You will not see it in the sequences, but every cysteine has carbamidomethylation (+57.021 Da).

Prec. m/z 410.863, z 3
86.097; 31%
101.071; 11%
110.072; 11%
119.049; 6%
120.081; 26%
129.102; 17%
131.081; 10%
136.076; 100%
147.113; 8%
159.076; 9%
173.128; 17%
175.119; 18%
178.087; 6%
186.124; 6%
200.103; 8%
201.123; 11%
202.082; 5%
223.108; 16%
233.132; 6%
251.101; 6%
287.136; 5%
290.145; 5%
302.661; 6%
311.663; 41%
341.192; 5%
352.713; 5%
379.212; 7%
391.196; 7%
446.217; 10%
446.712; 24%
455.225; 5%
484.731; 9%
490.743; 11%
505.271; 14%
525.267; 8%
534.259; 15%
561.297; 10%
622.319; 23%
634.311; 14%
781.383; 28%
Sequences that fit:
- YSAQFESKDR, secure
Calculated monoisotopic mass: 1229.5677 Da | Intensity explained: 59% | Bond coverage: 8 of 9 | Source protein: Eukaryotic translation initiation factor 3 subunit B (A0A7M7GFP2) | Location: 620-629 | Species: Nasonia vitripennis | Observed mass: 1229.567 Da | Residues whose order the peaks leave open: S7-K8
Peak labels: 175.119 y1; 290.145 y2; 505.271 y4; 634.311 y5; 781.383 y6; 391.196 y6^2+; 455.225 y7^2+; 490.743 y8^2+; 534.259 y9^2+; 251.101 b2; 446.217 y7-18^2+; 446.712 y7-17^2+; 223.108 a2; 131.081 int(SA-28); 159.076 int(SA); 200.103 int(AQ); 287.136 int(SAQ); 101.071 imm. Q; 120.081 imm. F; 136.076 imm. Y

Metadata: Source species: Nasonia vitripennis. enzyme=trypsin. The instrument was Q Exactive HF.